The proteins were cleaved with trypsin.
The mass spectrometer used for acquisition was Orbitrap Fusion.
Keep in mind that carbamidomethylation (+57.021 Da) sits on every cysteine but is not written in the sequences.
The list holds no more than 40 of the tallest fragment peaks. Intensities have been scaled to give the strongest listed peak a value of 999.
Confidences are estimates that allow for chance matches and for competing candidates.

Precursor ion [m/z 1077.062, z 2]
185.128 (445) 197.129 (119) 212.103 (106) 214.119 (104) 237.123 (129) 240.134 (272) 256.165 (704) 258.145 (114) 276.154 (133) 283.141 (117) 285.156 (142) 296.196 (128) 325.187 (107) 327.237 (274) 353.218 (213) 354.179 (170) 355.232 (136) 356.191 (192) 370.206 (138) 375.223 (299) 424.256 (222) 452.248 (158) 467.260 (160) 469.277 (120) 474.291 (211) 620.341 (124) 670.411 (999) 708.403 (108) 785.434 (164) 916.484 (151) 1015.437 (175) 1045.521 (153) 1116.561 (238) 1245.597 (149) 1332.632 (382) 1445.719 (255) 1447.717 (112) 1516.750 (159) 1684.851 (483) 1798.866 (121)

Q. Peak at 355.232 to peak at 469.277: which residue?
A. Observed difference: 114.045. Matching residue: asparagine (N). Residue mass: 114.043.

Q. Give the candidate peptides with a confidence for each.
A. IAAVNPAALSEAEMDPVVVEK [very high]

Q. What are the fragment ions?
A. 670.411 -> y6, 256.165 -> b3, 1684.851 -> y16, 185.128 -> b2, 1332.632 -> y12, 375.223 -> y3, 327.237 -> a4, 240.134 -> int PAA, 1445.719 -> y13, 1116.561 -> y10, 353.218 -> int PAAL, 474.291 -> y4, 356.191 -> int AAVN, 354.179 -> int NPAA, 785.434 -> y7, 1516.750 -> y14, 452.248 -> b5-NH3, 1045.521 -> y9, 916.484 -> y8, 1245.597 -> y11, 285.156 -> int AVN, 355.232 -> b4, 276.154 -> y2, 296.196 -> int PVV, 620.341 -> b7-NH3, 1798.866 -> y17, 469.277 -> b5, 197.129 -> int PV, 283.141 -> int NPA, 258.145 -> y2-H2O, 708.403 -> b8, 212.103 -> int NP, 214.119 -> int VN